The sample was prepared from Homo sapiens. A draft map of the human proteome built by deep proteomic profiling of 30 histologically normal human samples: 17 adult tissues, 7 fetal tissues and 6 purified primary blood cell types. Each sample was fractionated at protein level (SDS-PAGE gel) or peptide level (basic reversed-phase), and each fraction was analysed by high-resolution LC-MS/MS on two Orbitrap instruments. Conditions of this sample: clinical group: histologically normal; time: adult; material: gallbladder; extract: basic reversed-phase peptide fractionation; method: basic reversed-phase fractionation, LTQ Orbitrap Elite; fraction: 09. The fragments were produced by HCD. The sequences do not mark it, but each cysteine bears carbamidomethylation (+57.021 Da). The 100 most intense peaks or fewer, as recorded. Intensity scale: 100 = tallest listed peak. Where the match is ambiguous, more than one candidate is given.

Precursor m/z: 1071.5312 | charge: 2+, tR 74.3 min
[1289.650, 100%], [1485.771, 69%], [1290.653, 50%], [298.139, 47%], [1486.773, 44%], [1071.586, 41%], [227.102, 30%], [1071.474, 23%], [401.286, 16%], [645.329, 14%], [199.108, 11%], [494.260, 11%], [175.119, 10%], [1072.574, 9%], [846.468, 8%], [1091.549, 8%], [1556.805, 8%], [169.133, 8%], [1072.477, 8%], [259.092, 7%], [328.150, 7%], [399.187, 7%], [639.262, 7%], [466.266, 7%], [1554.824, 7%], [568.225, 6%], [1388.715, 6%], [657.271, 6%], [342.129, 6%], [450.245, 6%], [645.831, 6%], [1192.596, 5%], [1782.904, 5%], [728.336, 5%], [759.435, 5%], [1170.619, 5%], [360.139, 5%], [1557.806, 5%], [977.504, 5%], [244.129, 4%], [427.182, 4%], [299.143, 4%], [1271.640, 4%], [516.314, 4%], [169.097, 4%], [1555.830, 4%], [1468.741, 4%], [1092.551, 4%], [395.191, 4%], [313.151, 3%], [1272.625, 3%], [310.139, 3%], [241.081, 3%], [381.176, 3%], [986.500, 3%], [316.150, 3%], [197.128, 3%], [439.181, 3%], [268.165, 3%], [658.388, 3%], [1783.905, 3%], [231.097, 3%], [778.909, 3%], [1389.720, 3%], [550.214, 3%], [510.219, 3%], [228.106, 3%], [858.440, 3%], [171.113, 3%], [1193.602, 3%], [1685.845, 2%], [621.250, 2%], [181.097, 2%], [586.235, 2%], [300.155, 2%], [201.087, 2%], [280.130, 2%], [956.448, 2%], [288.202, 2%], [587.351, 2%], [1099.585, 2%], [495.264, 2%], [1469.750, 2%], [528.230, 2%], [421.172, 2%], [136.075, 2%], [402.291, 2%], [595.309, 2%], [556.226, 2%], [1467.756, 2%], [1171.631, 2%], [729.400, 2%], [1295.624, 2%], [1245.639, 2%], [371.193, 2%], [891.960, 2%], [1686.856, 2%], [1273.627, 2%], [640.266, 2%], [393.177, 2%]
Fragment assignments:
y1 +R: 175.119
y2 +L: 288.202
y3 +L: 401.286
y4 +D: 516.314
y5 +A: 587.351
y6 +A: 658.388
y7 +T: 759.435
y8 +S: 846.468
y9 +M: 977.504
y10 +N: 1091.549
y11 +T: 1192.596
y12 +P: 1289.650
y12 2+: 645.329
y13 +V: 1388.715
y14 +P: 1485.771
y15 +A: 1556.805
y15 2+: 778.909
y16 +E: 1685.845
y17 +P: 1782.904
y17 2+: 891.960
b2 +EE: 259.092
b3 +T: 360.139
b5 +PE: 586.235
b6 +A: 657.271
y12-H2O: 1271.640
y12-NH3: 1272.625
y14-H2O: 1467.756
y14-NH3: 1468.741
b2-H2O: 241.081
b3-H2O: 342.129
b4-H2O: 439.181
b5-H2O: 568.225
b6-H2O: 639.262
a2: 231.097
int(AP): 169.097
int(PV-CO): 169.133
int(TP-CO): 171.113
int(TP-H2O): 181.097
int(PV): 197.128
int(TP): 199.108
int(EA): 201.087
int(PE): 227.102
int(TAA): 244.129
int(APV): 268.165
int(PEA-H2O): 280.130
int(PEA): 298.139
int(ADL): 300.155
int(ETP-H2O): 310.139
int(PTN): 313.151
int(ETP): 328.150
int(AADL): 371.193
int(PEAP): 395.191
int(TPEA): 399.187
int(PEAPV): 494.260
int(PE) iso1: 228.106
int(PEA) iso1: 299.143
y3 iso1: 402.291
int(PEAPV) iso1: 495.264
b6-H2O iso1: 640.266
y12 2+ iso1: 645.831
y10 iso1: 1092.551
y11 iso1: 1193.602
y12-NH3 iso1: 1273.627
y12 iso1: 1290.653
y13 iso1: 1389.720
y14-NH3 iso1: 1469.750
y14 iso1: 1486.773
y15 iso1: 1557.806
y16 iso1: 1686.856
y17 iso1: 1783.905
Best candidate: EETPEAPVPTNMSTAADLLR (0.90)
Molecular formula: C90H148N24O34S
Error: +7.8 ppm
Explained intensity: 80%
Bond coverage: 18 of 19
Protein's organism: Homo sapiens
Order taken from the database: none